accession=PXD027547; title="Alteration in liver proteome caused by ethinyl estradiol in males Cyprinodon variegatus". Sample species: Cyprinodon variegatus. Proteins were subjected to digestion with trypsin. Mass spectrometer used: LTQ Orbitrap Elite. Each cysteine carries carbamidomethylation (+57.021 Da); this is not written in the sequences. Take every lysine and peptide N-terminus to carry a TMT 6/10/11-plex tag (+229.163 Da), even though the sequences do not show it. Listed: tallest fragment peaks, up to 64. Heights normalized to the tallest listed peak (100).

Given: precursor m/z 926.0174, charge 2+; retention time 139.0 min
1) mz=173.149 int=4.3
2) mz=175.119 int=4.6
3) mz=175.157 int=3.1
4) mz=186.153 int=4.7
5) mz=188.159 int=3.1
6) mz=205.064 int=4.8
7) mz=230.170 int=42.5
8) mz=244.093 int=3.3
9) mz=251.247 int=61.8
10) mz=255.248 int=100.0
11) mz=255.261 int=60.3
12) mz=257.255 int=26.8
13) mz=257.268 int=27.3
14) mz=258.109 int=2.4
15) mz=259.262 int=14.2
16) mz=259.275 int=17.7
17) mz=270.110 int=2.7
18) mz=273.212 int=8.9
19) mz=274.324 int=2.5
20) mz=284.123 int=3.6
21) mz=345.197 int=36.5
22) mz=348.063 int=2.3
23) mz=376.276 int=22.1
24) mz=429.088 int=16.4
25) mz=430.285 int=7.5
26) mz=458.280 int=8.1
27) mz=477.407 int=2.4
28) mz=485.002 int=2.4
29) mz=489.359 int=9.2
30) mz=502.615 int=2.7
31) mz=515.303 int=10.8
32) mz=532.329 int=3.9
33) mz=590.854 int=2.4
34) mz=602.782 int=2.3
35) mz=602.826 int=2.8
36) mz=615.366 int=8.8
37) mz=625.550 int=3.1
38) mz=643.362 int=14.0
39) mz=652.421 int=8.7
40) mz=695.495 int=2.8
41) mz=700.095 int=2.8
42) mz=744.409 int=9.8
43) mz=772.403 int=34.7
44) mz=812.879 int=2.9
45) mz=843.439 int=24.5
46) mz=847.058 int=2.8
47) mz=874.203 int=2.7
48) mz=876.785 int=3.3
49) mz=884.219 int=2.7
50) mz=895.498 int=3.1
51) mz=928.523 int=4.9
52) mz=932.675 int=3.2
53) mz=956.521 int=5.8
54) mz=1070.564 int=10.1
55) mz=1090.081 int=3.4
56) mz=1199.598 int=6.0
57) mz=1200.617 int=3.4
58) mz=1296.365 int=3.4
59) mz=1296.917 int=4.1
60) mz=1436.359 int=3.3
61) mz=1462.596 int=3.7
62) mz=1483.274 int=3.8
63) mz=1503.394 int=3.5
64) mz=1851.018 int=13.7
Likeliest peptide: DLGQEALNEYLK [99%]
Mods: only the fixed ones | Chemical formula: C77[13C]8H137N17[15N]2O26 | Calculated monoisotopic mass: 1850.0191 Da | Precursor mass error: +0.6 ppm | Share of listed intensity explained: 39% | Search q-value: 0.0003 | Protein match: Cytosolic 10-formyltetrahydrofolate dehydrogenase-like (A0A3Q2CQS0) | Residues: 150-161 | Species: Cyprinodon variegatus | Precursor neutral mass: 1850.020 Da
Ion assignments: {"cleaved tag": 230.17, "b(1)": 345.20, "y(1)": 376.28, "a(2)": 430.29, "b(2)": 458.28, "y(2)": 489.36, "b(3)": 515.30, "a(4)": 615.37, "b(4)": 643.36, "y(3)": 652.42, "a(5)": 744.41, "b(5)": 772.40, "b(6)": 843.44, "y(5)": 895.50, "a(7)": 928.52, "b(7)": 956.52, "b(8)": 1070.56, "b(9)": 1199.60, "prec": 1851.02}